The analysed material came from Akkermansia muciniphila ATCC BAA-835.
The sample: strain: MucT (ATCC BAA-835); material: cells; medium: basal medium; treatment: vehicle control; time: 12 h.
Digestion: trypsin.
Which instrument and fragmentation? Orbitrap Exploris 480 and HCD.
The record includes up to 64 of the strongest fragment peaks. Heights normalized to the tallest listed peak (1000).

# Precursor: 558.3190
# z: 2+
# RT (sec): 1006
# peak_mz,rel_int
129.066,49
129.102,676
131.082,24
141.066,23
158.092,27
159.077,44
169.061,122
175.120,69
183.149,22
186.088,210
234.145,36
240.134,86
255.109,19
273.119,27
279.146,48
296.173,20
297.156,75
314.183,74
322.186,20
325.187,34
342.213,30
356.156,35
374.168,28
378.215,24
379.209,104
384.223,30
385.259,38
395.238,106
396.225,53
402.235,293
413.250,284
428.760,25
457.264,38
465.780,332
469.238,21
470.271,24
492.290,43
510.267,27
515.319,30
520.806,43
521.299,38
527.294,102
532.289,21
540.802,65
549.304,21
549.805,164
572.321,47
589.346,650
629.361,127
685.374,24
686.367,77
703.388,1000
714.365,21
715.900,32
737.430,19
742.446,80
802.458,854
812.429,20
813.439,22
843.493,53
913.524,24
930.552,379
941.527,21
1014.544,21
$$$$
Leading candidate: GQKVNPIGFR [99%]
Theoretical neutral mass: 1114.6247 Da; Precursor mass error: -1.1 ppm; Explained intensity: 71%; Bond coverage: 8 of 9
Peaks accounted for: 703.388 is y6, 802.458 is y7, 589.346 is y5, 930.552 is y8, 465.780 is y8++, 413.250 is b4, 186.088 is b2, 549.805 is p-NH3++, 169.061 is b2-NH3, 395.238 is b4-H2O, 379.209 is y3, 527.294 is b5, 686.367 is y6-NH3, 297.156 is b3-NH3, 314.183 is b3, 175.120 is y1, 396.225 is b4-NH3, 572.321 is y5-NH3, 492.290 is y4, 457.264 is y8-NH3++, 385.259 is a4, 521.299 is y9-NH3++, 325.187 is internal-NPI, 342.213 is internal-KVN, 158.092 is a2, 510.267 is b5-NH3, 913.524 is y8-NH3, 470.271 is internal-QKVN, 941.527 is b9, 322.186 is y2, 296.173 is b3-H2O, 737.430 is b7
Probable second peptide in the scan: TGNTINIPASK, charge 2, m/z 558.31; its peaks: 159.077 is b2, 234.145 is y2, 273.119 is b3, 374.168 is b4, 402.235 is y4, 515.319 is y5, 629.361 is y6, 742.446 is y7, 843.493 is y8